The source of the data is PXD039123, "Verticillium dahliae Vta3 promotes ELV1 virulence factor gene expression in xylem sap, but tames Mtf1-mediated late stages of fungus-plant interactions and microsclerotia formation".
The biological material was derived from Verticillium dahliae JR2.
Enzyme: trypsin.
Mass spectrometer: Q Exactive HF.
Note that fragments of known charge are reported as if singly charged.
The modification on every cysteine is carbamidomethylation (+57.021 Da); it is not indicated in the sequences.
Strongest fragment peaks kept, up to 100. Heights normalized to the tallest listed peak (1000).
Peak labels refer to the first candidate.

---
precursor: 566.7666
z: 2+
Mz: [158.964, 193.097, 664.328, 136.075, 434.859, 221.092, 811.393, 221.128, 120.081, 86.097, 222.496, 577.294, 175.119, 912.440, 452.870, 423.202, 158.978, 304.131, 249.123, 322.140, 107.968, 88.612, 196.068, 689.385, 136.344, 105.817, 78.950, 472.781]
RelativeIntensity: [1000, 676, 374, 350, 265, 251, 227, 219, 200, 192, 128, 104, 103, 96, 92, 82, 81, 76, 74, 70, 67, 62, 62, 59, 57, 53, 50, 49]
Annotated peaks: 120.081 is imm F | 136.075 is imm Y | 175.119 is y1 | 193.097 is a2 | 221.092 is b2 | 221.128 is int TF-CO | 249.123 is int TF | 304.131 is b3-H2O | 322.140 is b3 | 577.294 is y5 | 664.328 is y6 | 811.393 is y7 | 912.440 is y8
Peptide call: GYTFSTTAER
Reliability: firm
Also possible: none found
Modifications: none; Precursor mass error: -0.9 ppm; Bonds covered: 5 of 9; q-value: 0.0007; Observed mass: 1131.519 Da; Residues the ladder does not order: G1-Y2, T6-E9